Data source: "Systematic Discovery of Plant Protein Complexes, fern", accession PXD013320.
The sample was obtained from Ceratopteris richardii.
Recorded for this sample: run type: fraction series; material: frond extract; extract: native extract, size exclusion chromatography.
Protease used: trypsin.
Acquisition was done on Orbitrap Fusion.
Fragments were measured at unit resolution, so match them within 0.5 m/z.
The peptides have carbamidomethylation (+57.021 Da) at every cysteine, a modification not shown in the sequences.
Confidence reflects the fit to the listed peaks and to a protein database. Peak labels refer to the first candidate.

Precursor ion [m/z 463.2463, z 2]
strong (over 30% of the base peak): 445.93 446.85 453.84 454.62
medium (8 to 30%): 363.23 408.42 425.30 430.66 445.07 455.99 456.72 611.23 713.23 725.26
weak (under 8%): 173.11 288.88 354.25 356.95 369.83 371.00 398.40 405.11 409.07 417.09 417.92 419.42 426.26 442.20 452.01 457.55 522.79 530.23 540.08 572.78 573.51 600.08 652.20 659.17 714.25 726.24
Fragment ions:
173.11 → a2
363.23 → y6²⁺
425.30 → y3
453.84 → precursor-H2O²⁺
540.08 → y4
611.23 → y5
725.26 → y6
726.24 → y6 13C
Proposed peptide: SLNADLHR [50%] / SLNADIHR [50%]
Measured neutral mass: 924.478 Da